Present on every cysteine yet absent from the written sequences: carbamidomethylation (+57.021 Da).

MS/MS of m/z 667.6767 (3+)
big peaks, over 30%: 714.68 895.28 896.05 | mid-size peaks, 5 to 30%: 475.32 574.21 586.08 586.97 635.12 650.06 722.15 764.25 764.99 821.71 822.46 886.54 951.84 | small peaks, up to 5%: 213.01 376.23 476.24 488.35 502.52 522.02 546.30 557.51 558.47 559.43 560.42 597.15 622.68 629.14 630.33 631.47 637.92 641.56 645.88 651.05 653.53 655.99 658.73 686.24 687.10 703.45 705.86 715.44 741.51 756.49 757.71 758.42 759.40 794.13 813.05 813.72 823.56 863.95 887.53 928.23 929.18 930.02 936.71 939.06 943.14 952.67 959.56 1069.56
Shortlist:
* [+26.0157]-VSFDVEQGARGAQAANVQK, 0.85
* something unlisted, 0.15
Modifications: an acetaldehyde adduct on the N-terminus
Calculated mass: 2000.0076 Da
Mass error: +0.4 ppm
Intensity explained: 64%
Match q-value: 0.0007
Neutral mass: 2000.008 Da
Order not fixed by the main ion series: V1-S2, G8-A9, G11-A12, N16-K19
Matched peaks: b2+ 213.01, b4+ 475.32, b4+ 13C 476.24, y10++ 522.02, b10++ 558.47, y5+ 559.43, y5+ 13C 560.42, b5+ 574.21, y12++ 586.08, y6+ 630.33, y13++ 650.06, y14++ 714.68, b14++ 722.15, b15++ 757.71, y7+ 758.42, y15++ 764.25, y16++ 821.71, y9+ 886.54, y9+ 13C 887.53, y17++ 895.28

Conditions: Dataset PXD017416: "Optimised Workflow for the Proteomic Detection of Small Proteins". Sampled organism(s): Bacillus subtilis subsp. subtilis str. 168. The sample: strain: 168 trp+; material: cells (intracellular proteins); extract: Lys-C digest; method: LTQ Orbitrap Elite, CID. The experiment used CID for fragmentation. The fragment scans are low resolution (about ±0.5 m/z).